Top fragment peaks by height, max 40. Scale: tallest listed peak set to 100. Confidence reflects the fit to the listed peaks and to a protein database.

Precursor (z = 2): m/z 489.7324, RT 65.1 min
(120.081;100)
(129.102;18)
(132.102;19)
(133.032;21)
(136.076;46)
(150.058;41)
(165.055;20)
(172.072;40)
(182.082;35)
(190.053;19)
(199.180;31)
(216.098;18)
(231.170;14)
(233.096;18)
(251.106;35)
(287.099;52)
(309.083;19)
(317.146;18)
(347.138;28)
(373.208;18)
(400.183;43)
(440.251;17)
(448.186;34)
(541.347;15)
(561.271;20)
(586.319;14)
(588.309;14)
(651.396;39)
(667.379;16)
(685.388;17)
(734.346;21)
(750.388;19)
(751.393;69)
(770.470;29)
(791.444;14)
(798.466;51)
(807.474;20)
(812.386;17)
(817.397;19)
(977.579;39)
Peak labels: 150.058 is y1 | 251.106 is y2 | 172.072 is b2 | 287.099 is b3 | 400.183 is b4 | 233.096 is y2-H2O | 347.138 is y3-H2O | 448.186 is y4-H2O | 561.271 is y5-H2O | 812.386 is b8-NH3 | 317.146 is internal-TNT
Top hit: NGDIITNTM (99%)
Formula: C39H67N11O16S
Precursor error: +1.5 ppm
Cleavages seen: 5 of 8
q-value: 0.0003
Protein: Fatty acid-binding protein, liver (FABP1, P07148)
Residues: 105-113
Measured neutral mass: 977.450 Da

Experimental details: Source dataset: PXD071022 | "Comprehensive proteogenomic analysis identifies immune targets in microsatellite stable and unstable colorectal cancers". Sample species: Homo sapiens. Recorded for this sample: material: primary tumor tissue (colon); clinical group: colorectal adenocarcinoma; extract: HLA class I peptides (W6/32 immunoprecipitation). No protease digestion was performed before the peptides were measured. Acquisition instrument: Orbitrap Ascend.